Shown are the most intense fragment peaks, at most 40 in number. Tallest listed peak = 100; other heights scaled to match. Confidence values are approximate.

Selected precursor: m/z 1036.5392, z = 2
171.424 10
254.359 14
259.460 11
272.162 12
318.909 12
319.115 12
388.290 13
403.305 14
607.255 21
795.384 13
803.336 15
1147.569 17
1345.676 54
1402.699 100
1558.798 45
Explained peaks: y5 = 607.255; y10 = 1147.569; y12 +PT = 1345.676; y13 +G = 1402.699; y15 +GV = 1558.798; b3 +SIA = 272.162
Interpretation: SIAELGVGPTSQVLIMDDAR, probability 90%
Formula: C88H150N24O31S
Precursor error: +0.9 ppm
Explained intensity: 69%
Cleavages seen: 6 of 19
Protein: 3-mercaptopyruvate sulfurtransferase (sseA, A0A0D8FQA2)
Neutral mass: 2071.064 Da
Stretches of unproven order: S1-A3, E4-L5, G6-V7, P9-T10, S11-I15, M16-R20

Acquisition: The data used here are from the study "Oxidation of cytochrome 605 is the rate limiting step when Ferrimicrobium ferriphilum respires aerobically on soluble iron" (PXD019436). The sample analysed here came from Ferrimicrobium acidiphilum DSM 19497. Sample details: strain: DSM 19497; material: cells. The peptides result from digestion with trypsin. Instrument used: Orbitrap Fusion. Fragmentation used: HCD.